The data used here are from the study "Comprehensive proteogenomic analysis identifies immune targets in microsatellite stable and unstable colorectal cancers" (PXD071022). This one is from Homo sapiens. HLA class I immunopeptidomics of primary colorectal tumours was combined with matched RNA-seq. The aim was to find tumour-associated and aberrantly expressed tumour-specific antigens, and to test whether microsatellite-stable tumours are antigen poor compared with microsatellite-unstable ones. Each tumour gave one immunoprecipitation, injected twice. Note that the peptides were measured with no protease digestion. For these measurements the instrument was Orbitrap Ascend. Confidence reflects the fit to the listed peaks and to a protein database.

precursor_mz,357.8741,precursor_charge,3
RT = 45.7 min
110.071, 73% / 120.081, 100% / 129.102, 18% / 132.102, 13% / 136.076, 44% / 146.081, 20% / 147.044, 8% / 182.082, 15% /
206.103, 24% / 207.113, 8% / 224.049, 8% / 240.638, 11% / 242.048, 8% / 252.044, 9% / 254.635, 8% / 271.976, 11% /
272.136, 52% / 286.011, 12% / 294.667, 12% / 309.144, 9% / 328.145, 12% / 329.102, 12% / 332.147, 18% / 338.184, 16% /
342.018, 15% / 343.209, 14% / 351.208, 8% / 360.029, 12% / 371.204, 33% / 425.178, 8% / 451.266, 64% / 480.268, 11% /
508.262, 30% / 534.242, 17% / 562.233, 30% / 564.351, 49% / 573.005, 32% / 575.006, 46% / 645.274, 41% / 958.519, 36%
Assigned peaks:
- y1, 132.10
- y3, 451.27
- y4, 564.35
- y5 2+, 351.21
- b2, 272.14
- b3, 371.20
- b4, 508.26
- b4 2+, 254.64
- a3, 343.21
- a4, 480.27
- Imm-H, 110.07
- Imm-Y, 136.08
Match: RDVHIYRL
Chance of being right: 99%
Chemical formula: C48H78N16O12 | Error: +1.8 ppm | Intensity explained: 41% | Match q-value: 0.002 | Precursor neutral mass: 1070.600 Da | Order not shown by the fragments: R1-D2, Y6-R7